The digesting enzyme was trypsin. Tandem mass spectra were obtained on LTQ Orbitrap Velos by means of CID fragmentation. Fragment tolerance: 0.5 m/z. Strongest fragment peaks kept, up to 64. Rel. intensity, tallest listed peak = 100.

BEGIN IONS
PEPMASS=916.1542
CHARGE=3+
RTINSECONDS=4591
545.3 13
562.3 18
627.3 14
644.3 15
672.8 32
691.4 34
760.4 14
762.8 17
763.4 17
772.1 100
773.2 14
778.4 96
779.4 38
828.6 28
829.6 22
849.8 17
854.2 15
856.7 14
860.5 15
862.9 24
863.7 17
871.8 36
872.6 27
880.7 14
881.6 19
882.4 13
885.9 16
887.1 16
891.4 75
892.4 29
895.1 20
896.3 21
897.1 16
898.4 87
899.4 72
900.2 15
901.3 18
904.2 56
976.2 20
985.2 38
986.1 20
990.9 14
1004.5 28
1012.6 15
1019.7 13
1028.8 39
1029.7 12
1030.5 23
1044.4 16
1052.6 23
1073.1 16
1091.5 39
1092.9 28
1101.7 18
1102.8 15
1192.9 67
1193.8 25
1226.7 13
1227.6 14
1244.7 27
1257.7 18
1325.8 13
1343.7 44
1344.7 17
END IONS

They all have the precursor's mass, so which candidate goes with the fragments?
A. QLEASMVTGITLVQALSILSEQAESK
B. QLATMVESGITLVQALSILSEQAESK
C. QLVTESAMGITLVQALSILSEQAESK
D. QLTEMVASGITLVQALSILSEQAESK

B (QLATMVESGITLVQALSILSEQAESK).

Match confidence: near certain, 99%
Explained peaks:
545.3 b5
562.3 y5
627.3 b6-NH3
644.3 b6
672.8 b13++
691.4 y6
772.1 b15++
778.4 y7
779.4 y7 13C
828.6 b16++
860.5 b8
871.8 b17++
891.4 y8
892.4 y8 13C
976.2 b19-H2O++
985.2 b19++
1004.5 y9
1019.7 b20-H2O++
1028.8 b20++
1030.5 b10
1091.5 y10
1101.7 y21++
1192.9 b23++
1226.7 b12-H2O
1227.6 b12-NH3
1244.7 b12
1325.8 b13-H2O
1343.7 b13
1344.7 b13 13C